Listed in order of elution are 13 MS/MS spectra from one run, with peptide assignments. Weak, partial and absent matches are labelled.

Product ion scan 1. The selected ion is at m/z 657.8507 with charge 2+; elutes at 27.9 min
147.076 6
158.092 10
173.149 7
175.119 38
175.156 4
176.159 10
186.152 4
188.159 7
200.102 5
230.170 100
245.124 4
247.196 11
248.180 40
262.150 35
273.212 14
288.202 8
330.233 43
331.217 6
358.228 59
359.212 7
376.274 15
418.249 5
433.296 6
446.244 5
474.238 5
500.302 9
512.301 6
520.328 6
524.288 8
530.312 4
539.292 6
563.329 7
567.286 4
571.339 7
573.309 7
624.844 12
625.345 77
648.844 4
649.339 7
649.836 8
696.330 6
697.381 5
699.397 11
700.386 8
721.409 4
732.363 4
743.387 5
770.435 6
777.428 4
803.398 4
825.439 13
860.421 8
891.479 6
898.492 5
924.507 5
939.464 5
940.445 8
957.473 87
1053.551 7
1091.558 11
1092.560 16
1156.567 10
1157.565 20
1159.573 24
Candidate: [+229.1629]-QPGAGGAGVESR
Certainty: very high, 99%
Chemical formula: C51[13C]4H92N17[15N]O19
Calculated monoisotopic mass: 1313.6891 Da
Bond coverage: 9 of 11
Explained peaks:
- 175.119: y1
- 262.150: y2
- 732.363: y8
- 803.398: y9
- 860.421: y10
- 957.473: y11
- 358.228: b1
- 512.301: b3
- 697.381: b6
- 825.439: b8
- 924.507: b9
- 1053.551: b10
- 158.092: y1-NH3
- 245.124: y2-NH3
- 939.464: y11-H2O
- 940.445: y11-NH3
- 330.233: a1
- 648.844: prec-H2O(2+)
- 649.339: prec-NH3(2+)
- 230.170: tag ion
- 649.836: prec-NH3(2+) isotope

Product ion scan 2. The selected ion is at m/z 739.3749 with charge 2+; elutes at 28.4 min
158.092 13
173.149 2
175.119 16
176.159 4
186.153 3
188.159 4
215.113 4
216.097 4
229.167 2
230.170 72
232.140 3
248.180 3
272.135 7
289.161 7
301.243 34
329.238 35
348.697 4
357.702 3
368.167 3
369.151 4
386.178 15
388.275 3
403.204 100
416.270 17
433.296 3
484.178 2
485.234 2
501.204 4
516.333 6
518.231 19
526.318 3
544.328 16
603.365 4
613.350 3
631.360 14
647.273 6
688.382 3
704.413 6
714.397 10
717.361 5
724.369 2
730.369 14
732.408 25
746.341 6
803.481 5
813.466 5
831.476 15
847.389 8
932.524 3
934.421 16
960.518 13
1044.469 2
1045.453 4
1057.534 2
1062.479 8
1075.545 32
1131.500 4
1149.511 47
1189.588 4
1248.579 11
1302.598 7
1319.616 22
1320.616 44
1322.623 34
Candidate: [+229.1629]-VSQSTVEDNGGR
Certainty: very high, 99%
Chemical formula: C56[13C]4H101N18[15N]O24
Calculated monoisotopic mass: 1476.7371 Da
Bond coverage: 11 of 11
Explained peaks:
- 175.119: y1
- 232.140: y2
- 289.161: y3
- 403.204: y4
- 518.231: y5
- 647.273: y6
- 746.341: y7
- 847.389: y8
- 934.421: y9
- 1062.479: y10
- 1149.511: y11
- 329.238: b1
- 416.270: b2
- 544.328: b3
- 631.360: b4
- 732.408: b5
- 831.476: b6
- 960.518: b7
- 1075.545: b8
- 1189.588: b9
- 158.092: y1-NH3
- 215.113: y2-NH3
- 272.135: y3-NH3
- 386.178: y4-NH3
- 501.204: y5-NH3
- 1044.469: y10-H2O
- 1045.453: y10-NH3
- 1131.500: y11-H2O
- 526.318: b3-H2O
- 613.350: b4-H2O
- 714.397: b5-H2O
- 813.466: b6-H2O
- 1057.534: b8-H2O
- 301.243: a1
- 388.275: a2
- 516.333: a3
- 603.365: a4
- 704.413: a5
- 803.481: a6
- 932.524: a7
- 730.369: prec-H2O(2+)
- 216.097: int SQ
- 230.170: tag ion

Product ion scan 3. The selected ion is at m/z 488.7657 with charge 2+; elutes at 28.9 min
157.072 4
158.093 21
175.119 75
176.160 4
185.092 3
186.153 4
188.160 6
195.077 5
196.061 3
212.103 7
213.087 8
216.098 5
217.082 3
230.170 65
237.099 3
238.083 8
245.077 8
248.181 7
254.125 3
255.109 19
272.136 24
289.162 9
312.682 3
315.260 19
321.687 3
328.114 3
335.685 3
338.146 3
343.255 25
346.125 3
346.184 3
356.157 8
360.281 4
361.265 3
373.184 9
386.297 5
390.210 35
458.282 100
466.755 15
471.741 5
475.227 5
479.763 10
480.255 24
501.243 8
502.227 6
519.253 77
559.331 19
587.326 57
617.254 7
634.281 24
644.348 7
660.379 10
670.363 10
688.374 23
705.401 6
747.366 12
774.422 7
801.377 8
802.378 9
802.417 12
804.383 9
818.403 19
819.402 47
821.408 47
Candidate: [+229.1629]-IDESGAR
Certainty: moderate, 75%
Next best: none of these (very low, 25%)
Explained peaks:
- 175.119: y1
- 390.210: y4
- 519.253: y5
- 634.281: y6
- 343.255: b1
- 458.282: b2
- 587.326: b3
- 802.417: b6
- 158.093: y1-NH3
- 373.184: y4-NH3
- 501.243: y5-H2O
- 502.227: y5-NH3
- 617.254: y6-NH3
- 315.260: a1
- 559.331: a3
- 774.422: a6
- 479.763: prec-H2O(2+)
- 480.255: prec-NH3(2+)
- 216.098: int SGA
- 217.082: int ES
- 245.077: int DE
- 230.170: tag ion

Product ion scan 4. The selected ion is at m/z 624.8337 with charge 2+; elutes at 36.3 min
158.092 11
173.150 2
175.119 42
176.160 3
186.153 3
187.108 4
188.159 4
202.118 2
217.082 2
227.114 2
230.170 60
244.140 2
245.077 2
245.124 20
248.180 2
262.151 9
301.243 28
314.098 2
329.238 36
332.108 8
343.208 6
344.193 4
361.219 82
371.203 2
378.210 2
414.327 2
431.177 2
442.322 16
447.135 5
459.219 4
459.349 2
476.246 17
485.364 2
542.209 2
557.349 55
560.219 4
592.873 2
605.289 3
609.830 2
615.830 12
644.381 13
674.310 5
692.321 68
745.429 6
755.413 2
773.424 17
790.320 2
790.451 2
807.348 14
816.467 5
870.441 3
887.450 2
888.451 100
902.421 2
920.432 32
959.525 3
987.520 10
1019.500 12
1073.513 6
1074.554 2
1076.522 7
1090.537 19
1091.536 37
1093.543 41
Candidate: [+229.1629]-VLDSEDVSR
Certainty: very high, 99%
Chemical formula: C49[13C]4H90N13[15N]O20
Calculated monoisotopic mass: 1247.6560 Da
Bond coverage: 8 of 8
Explained peaks:
- 175.119: y1
- 262.151: y2
- 361.219: y3
- 476.246: y4
- 605.289: y5
- 692.321: y6
- 807.348: y7
- 920.432: y8
- 329.238: b1
- 442.322: b2
- 557.349: b3
- 644.381: b4
- 773.424: b5
- 888.451: b6
- 987.520: b7
- 1074.554: b8
- 158.092: y1-NH3
- 244.140: y2-H2O
- 245.124: y2-NH3
- 343.208: y3-H2O
- 344.193: y3-NH3
- 459.219: y4-NH3
- 674.310: y6-H2O
- 790.320: y7-NH3
- 902.421: y8-H2O
- 755.413: b5-H2O
- 870.441: b6-H2O
- 301.243: a1
- 414.327: a2
- 745.429: a5
- 959.525: a7
- 615.830: prec-H2O(2+)
- 187.108: int VS
- 217.082: int SE
- 245.077: int ED
- 314.098: int DSE-H2O
- 332.108: int DSE
- 431.177: int SEDV
- 447.135: int DSED
- 230.170: tag ion

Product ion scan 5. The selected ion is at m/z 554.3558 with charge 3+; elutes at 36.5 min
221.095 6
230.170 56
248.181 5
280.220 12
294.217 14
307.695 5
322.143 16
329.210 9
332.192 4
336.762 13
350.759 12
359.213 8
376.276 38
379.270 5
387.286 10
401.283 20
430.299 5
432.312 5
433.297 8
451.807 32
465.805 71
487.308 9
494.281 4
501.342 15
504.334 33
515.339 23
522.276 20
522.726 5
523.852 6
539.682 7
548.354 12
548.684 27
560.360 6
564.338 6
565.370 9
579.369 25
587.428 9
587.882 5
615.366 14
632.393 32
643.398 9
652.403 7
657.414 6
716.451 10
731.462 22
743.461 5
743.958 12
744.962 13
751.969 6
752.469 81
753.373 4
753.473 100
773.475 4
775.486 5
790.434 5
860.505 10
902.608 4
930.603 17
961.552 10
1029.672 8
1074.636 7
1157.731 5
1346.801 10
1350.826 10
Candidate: [+229.1629]-K[+229.1629]LTEVQQK[+229.1629]
Certainty: very high, 99%
Chemical formula: C66[13C]12H136N15[15N]3O20
Calculated monoisotopic mass: 1660.0492 Da
Bond coverage: 7 of 7
Explained peaks:
- 376.276: y1
- 504.334: y2
- 632.393: y3
- 731.462: y4
- 860.505: y5
- 961.552: y6
- 1074.636: y7
- 587.428: b1
- 294.217: b1(2+)
- 350.759: b2(2+)
- 401.283: b3(2+)
- 930.603: b4
- 465.805: b4(2+)
- 1029.672: b5
- 515.339: b5(2+)
- 1157.731: b6
- 579.369: b6(2+)
- 643.398: b7(2+)
- 487.308: y2-NH3
- 615.366: y3-NH3
- 902.608: a4
- 548.354: prec-H2O(3+)
- 548.684: prec-NH3(3+)
- 230.170: tag ion

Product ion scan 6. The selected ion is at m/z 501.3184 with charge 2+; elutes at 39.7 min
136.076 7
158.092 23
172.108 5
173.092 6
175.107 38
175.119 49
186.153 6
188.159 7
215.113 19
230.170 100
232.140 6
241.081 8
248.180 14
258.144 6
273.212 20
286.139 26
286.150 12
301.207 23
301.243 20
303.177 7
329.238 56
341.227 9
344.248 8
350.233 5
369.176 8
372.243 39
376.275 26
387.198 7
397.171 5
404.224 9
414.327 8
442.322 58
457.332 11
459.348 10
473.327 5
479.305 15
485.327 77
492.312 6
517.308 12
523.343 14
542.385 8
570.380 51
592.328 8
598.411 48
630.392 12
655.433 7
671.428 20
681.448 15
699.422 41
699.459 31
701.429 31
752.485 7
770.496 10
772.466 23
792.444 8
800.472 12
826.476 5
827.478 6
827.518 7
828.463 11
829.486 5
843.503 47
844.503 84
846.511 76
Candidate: [+229.1629]-AAIITAGR
Certainty: very high, 99%
Chemical formula: C41[13C]4H81N12[15N]O12
Calculated monoisotopic mass: 1000.6232 Da
Bond coverage: 7 of 7
Explained peaks:
- 175.119: y1
- 232.140: y2
- 303.177: y3
- 404.224: y4
- 517.308: y5
- 630.392: y6
- 701.429: y7
- 301.207: b1
- 372.243: b2
- 485.327: b3
- 598.411: b4
- 699.459: b5
- 770.496: b6
- 827.518: b7
- 158.092: y1-NH3
- 215.113: y2-NH3
- 286.150: y3-NH3
- 387.198: y4-NH3
- 681.448: b5-H2O
- 752.485: b6-H2O
- 273.212: a1
- 344.248: a2
- 457.332: a3
- 492.312: prec-H2O(2+)
- 230.170: tag ion

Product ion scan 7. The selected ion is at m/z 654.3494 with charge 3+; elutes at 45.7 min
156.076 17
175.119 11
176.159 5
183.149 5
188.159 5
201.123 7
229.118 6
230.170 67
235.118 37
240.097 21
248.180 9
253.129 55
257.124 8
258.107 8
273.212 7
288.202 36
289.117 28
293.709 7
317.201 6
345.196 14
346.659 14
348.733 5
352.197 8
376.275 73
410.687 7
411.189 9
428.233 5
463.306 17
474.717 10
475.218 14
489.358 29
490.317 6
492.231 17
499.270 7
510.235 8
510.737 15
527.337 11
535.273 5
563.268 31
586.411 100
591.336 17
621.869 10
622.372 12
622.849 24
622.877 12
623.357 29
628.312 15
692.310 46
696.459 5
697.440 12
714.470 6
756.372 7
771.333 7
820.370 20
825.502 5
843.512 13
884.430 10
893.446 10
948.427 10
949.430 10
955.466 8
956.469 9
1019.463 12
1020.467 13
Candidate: [+229.1629]-DM[+15.9949]AEQQAVEQPLK[+229.1629]
Certainty: very high, 99%
Chemical formula: C78[13C]8H143N19[15N]2O28S
Calculated monoisotopic mass: 1960.0341 Da
Bond coverage: 12 of 12
Explained peaks:
- 376.275: y1
- 489.358: y2
- 586.411: y3
- 293.709: y3(2+)
- 714.470: y4
- 843.512: y5
- 345.196: b1
- 492.231: b2
- 563.268: b3
- 692.310: b4
- 820.370: b5
- 948.427: b6
- 1019.463: b7
- 696.459: y4-H2O
- 697.440: y4-NH3
- 825.502: y5-H2O
- 428.233: b2-CH4SO
- 499.270: b3-CH4SO
- 628.312: b4-CH4SO
- 756.372: b5-CH4SO
- 884.430: b6-CH4SO
- 955.466: b7-CH4SO
- 317.201: a1
- 535.273: a3
- 230.170: tag ion
- 949.430: b6 isotope
- 956.469: b7-CH4SO isotope
- 1020.467: b7 isotope

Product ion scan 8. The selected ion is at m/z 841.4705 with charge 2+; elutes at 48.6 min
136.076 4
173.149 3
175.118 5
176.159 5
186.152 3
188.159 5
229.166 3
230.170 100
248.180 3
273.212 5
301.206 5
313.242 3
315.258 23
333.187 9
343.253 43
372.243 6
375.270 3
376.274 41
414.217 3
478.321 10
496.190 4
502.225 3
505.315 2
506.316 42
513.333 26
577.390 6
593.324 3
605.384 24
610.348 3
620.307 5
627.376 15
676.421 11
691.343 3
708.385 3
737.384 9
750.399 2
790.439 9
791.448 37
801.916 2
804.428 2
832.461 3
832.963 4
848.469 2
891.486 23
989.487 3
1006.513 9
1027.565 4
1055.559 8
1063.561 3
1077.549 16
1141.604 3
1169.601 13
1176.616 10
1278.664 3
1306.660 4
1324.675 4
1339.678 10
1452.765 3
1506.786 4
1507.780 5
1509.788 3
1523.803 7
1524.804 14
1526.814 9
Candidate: [+229.1629]-LYVADTYNHK[+229.1629]
Certainty: very high, 99%
Chemical formula: C72[13C]8H122N16[15N]2O21
Calculated monoisotopic mass: 1680.9241 Da
Bond coverage: 9 of 9
Explained peaks:
- 376.274: y1
- 513.333: y2
- 627.376: y3
- 790.439: y4
- 891.486: y5
- 1006.513: y6
- 1077.549: y7
- 1176.616: y8
- 1339.678: y9
- 343.253: b1
- 506.316: b2
- 605.384: b3
- 676.421: b4
- 791.448: b5
- 1055.559: b7
- 1169.601: b8
- 1306.660: b9
- 610.348: y3-NH3
- 989.487: y6-NH3
- 315.258: a1
- 478.321: a2
- 577.390: a3
- 1027.565: a7
- 1141.604: a8
- 1278.664: a9
- 832.461: prec-H2O(2+)
- 136.076: imm Y
- 230.170: tag ion
- 832.963: prec-H2O(2+) isotope
Looks chimeric with: [+229.1629]-SSTDALENMEK[+229.1629], charge 2, m/z 841.94; its peaks: y2 505.315, b4 620.307, b5 691.343, y4 750.399, b6 804.428, y7 1063.561

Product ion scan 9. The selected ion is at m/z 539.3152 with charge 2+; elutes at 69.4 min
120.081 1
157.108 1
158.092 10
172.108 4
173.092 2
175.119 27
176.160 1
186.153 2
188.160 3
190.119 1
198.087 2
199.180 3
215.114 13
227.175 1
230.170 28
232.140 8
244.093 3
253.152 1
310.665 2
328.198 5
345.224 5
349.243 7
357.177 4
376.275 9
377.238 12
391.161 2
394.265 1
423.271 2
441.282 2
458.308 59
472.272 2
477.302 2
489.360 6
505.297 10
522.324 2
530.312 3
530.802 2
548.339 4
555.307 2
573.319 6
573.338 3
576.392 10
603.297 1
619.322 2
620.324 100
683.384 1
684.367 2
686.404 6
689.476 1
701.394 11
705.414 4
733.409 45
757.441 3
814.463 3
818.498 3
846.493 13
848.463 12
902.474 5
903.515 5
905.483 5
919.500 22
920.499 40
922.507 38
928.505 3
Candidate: [+229.1629]-FQDLIGR
Certainty: very high, 99%
Chemical formula: C46[13C]4H81N12[15N]O13
Calculated monoisotopic mass: 1076.6181 Da
Bond coverage: 6 of 6
Explained peaks:
- 175.119: y1
- 232.140: y2
- 345.224: y3
- 458.308: y4
- 573.338: y5
- 701.394: y6
- 377.238: b1
- 505.297: b2
- 620.324: b3
- 733.409: b4
- 846.493: b5
- 903.515: b6
- 157.108: y1-H2O
- 158.092: y1-NH3
- 215.114: y2-NH3
- 328.198: y3-NH3
- 441.282: y4-NH3
- 683.384: y6-H2O
- 684.367: y6-NH3
- 603.297: b3-NH3
- 349.243: a1
- 477.302: a2
- 705.414: a4
- 818.498: a5
- 530.312: prec-H2O(2+)
- 530.802: prec-NH3(2+)
- 199.180: int LI-CO
- 227.175: int LI
- 244.093: int QD
- 357.177: int QDL
- 120.081: imm F
- 230.170: tag ion
Looks chimeric with: [+229.1629]-NAGTLAGNLSIK[+229.1629], charge 3, m/z 539.66; its peaks: y1 376.275, b3 472.272, y2 489.360, b4 573.319, y3 576.392, b5 686.404, y4 689.476, b6 757.441, b7 814.463, b8 928.505

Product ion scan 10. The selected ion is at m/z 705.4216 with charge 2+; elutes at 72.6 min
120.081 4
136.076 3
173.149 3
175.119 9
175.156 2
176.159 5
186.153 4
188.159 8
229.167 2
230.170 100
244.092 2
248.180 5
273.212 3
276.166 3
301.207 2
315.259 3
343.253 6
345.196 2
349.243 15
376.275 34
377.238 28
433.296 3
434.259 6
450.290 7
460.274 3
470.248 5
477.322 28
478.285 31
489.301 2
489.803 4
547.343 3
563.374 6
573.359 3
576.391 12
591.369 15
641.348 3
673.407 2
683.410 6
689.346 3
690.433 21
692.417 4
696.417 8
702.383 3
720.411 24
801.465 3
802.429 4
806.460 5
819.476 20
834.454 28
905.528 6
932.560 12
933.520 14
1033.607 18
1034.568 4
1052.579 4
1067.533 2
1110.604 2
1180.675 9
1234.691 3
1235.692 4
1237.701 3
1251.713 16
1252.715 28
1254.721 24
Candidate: [+229.1629]-FTIENVTK[+229.1629]
Certainty: very high, 99%
Chemical formula: C59[13C]8H110N12[15N]2O18
Calculated monoisotopic mass: 1408.8332 Da
Bond coverage: 7 of 7
Explained peaks:
- 376.275: y1
- 477.322: y2
- 576.391: y3
- 690.433: y4
- 819.476: y5
- 932.560: y6
- 1033.607: y7
- 377.238: b1
- 478.285: b2
- 591.369: b3
- 720.411: b4
- 834.454: b5
- 933.520: b6
- 1034.568: b7
- 673.407: y4-NH3
- 801.465: y5-H2O
- 460.274: b2-H2O
- 573.359: b3-H2O
- 349.243: a1
- 450.290: a2
- 563.374: a3
- 692.417: a4
- 806.460: a5
- 905.528: a6
- 696.417: prec-H2O(2+)
- 244.092: int EN
- 120.081: imm F
- 230.170: tag ion
Looks chimeric with: [+229.1629]-AEQMLHLALR, charge 2, m/z 705.90; its peaks: y1 175.119, b4 689.346, b5 802.429, b7 1052.579, y9 1110.604

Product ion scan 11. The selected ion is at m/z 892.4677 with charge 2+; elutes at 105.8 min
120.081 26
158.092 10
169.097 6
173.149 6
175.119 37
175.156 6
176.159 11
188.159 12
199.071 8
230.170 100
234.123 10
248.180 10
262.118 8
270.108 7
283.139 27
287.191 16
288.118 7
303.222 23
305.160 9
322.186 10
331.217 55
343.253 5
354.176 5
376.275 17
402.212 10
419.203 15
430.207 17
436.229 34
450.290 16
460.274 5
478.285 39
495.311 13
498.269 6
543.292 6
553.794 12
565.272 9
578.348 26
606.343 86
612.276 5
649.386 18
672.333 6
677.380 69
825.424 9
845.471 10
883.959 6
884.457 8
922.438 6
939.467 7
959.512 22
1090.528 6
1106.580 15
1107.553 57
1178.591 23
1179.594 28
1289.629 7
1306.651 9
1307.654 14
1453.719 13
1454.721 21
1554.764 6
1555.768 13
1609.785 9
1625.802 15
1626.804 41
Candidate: [+229.1629]-TFQAPANFIENFR
Certainty: very high, 99%
Chemical formula: C80[13C]4H123N20[15N]O22
Calculated monoisotopic mass: 1782.9256 Da
Bond coverage: 11 of 12
Explained peaks:
- 175.119: y1
- 322.186: y2
- 436.229: y3
- 565.272: y4
- 825.424: y6
- 939.467: y7
- 1107.553: y9
- 1178.591: y10
- 1306.651: y11
- 1453.719: y12
- 331.217: b1
- 478.285: b2
- 606.343: b3
- 677.380: b4
- 845.471: b6
- 959.512: b7
- 1106.580: b8
- 158.092: y1-NH3
- 305.160: y2-NH3
- 419.203: y3-NH3
- 922.438: y7-NH3
- 1090.528: y9-NH3
- 1289.629: y11-NH3
- 460.274: b2-H2O
- 303.222: a1
- 450.290: a2
- 578.348: a3
- 649.386: a4
- 883.959: prec-NH3(2+)
- 169.097: int AP
- 234.123: int NF-CO
- 262.118: int NF
- 283.139: int PAN
- 354.176: int APAN
- 430.207: int PANF
- 543.292: int PANFI
- 672.333: int PANFIE
- 120.081: imm F
- 230.170: tag ion
- 884.457: prec-NH3(2+) isotope
- 1179.594: y10 isotope
- 1307.654: y11 isotope
- 1454.721: y12 isotope

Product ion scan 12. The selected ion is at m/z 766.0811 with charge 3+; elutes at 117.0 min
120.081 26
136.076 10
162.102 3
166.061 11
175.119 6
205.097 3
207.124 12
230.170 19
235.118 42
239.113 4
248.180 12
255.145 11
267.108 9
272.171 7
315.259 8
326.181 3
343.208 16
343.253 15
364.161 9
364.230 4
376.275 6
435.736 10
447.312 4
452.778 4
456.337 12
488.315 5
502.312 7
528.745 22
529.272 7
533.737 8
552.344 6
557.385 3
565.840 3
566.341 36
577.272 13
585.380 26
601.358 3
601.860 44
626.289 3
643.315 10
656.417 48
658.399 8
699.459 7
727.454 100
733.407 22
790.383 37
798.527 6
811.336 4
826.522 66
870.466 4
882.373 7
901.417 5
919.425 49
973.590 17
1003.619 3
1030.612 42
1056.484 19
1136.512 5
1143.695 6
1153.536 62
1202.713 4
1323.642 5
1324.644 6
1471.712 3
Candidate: [+229.1629]-ILEAAVFGIPHEFNGEAPR
Certainty: very high, 99%
Chemical formula: C103[13C]4H163N26[15N]O29
Calculated monoisotopic mass: 2295.2215 Da
Bond coverage: 17 of 18
Explained peaks:
- 175.119: y1
- 272.171: y2
- 343.208: y3
- 529.272: y5
- 643.315: y6
- 790.383: y7
- 919.425: y8
- 1056.484: y9
- 528.745: y9(2+)
- 1153.536: y10
- 577.272: y10(2+)
- 1323.642: y12
- 343.253: b1
- 456.337: b2
- 585.380: b3
- 656.417: b4
- 727.454: b5
- 826.522: b6
- 973.590: b7
- 1030.612: b8
- 1143.695: b9
- 255.145: y2-NH3
- 326.181: y3-NH3
- 626.289: y6-NH3
- 901.417: y8-H2O
- 1136.512: y10-NH3
- 315.259: a1
- 557.385: a3
- 699.459: a5
- 798.527: a6
- 205.097: int FG
- 207.124: int PH-CO
- 235.118: int PH
- 239.113: int HE-CO
- 267.108: int HE
- 364.161: int PHE
- 120.081: imm F
- 230.170: tag ion
- 1324.644: y12 isotope

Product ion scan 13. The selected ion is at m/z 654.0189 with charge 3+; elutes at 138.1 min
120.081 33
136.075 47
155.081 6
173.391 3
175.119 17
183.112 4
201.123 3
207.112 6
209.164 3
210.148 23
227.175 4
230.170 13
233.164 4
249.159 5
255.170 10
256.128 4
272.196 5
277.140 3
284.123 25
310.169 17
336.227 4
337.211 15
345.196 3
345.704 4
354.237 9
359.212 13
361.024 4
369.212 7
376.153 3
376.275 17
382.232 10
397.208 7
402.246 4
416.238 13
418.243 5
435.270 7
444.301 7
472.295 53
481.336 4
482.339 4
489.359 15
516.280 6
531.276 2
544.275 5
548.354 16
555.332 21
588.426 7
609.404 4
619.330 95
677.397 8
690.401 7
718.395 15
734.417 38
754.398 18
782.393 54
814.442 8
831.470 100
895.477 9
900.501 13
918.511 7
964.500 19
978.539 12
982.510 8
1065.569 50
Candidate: [+229.1629]-EIM[+15.9949]YISFPGEIFLR
Certainty: very high, 99%
Chemical formula: C90[13C]4H143N18[15N]O24S
Calculated monoisotopic mass: 1959.0379 Da
Bond coverage: 12 of 13
Explained peaks:
- 175.119: y1
- 435.270: y3
- 548.354: y4
- 677.397: y5
- 734.417: y6
- 831.470: y7
- 416.238: y7(2+)
- 978.539: y8
- 1065.569: y9
- 359.212: b1
- 472.295: b2
- 619.330: b3
- 782.393: b4
- 895.477: b5
- 982.510: b6
- 418.243: y3-NH3
- 814.442: y7-NH3
- 555.332: b3-CH4SO
- 718.395: b4-CH4SO
- 918.511: b6-CH4SO
- 964.500: b6-H2O
- 444.301: a2
- 754.398: a4
- 155.081: int PG
- 183.112: int IS-H2O
- 201.123: int IS
- 284.123: int PGE
- 397.208: int PGEI
- 544.275: int PGEIF
- 120.081: imm F
- 136.075: imm Y
- 230.170: tag ion

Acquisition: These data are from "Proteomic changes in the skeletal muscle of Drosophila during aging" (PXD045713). Material from Drosophila melanogaster was analysed. Experimental condition: run type: fraction series; strain: w1118; material: thorax (skeletal muscle), male; mixed conditions: age 1 week and 8 weeks; fraction: 2. The proteins underwent trypsin digestion. Measured on Orbitrap Fusion (HCD).